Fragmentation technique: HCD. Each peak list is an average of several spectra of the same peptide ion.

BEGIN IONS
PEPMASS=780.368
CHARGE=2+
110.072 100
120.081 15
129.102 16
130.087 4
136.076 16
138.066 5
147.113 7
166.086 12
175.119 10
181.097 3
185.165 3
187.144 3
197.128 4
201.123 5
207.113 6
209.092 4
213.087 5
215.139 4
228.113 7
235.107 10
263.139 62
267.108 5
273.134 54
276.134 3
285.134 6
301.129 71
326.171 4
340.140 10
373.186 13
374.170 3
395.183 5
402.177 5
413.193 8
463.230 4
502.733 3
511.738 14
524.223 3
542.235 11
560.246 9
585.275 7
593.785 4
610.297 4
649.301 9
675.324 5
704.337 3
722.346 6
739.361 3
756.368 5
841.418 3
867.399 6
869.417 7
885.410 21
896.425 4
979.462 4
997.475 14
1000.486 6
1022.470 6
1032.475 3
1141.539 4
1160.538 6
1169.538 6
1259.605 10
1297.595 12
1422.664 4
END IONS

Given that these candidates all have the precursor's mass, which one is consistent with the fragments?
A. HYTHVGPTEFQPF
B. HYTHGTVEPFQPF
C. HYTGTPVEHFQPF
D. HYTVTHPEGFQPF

It is C, HYTGTPVEHFQPF. Matched b and y ions: 12 for A, 13 for B, 17 for C and 13 for D.

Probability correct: 99%
Fragment matches: 110.072 is imm H | 301.129 is b2 | 263.139 is y2 | 273.134 is a2 | 885.410 is b8 | 136.076 is imm Y | 120.081 is imm F | 511.738 is b9^2 | 373.186 is y3-18 | 166.086 is y1 | 1297.595 is b11 | 542.235 is b5-18 | 1259.605 is y11 | 649.301 is b11^2 | 560.246 is b5 | 413.193 is internal HFQ | 585.275 is b10^2 | 1169.538 is b10 | 1022.470 is b9 | 1000.486 is y8 | 867.399 is b8-18 | 285.134 is internal HF | 402.177 is b3 | 675.324 is y5 | 756.368 is b7 | 267.108 is internal EH | 610.297 is internal PVEHF | 463.230 is internal PVEH | 1141.539 is y10-17 | 326.171 is internal PVE | 197.128 is internal PV | 1422.664 is y12 | 502.733 is b9-18^2 | 276.134 is internal FQ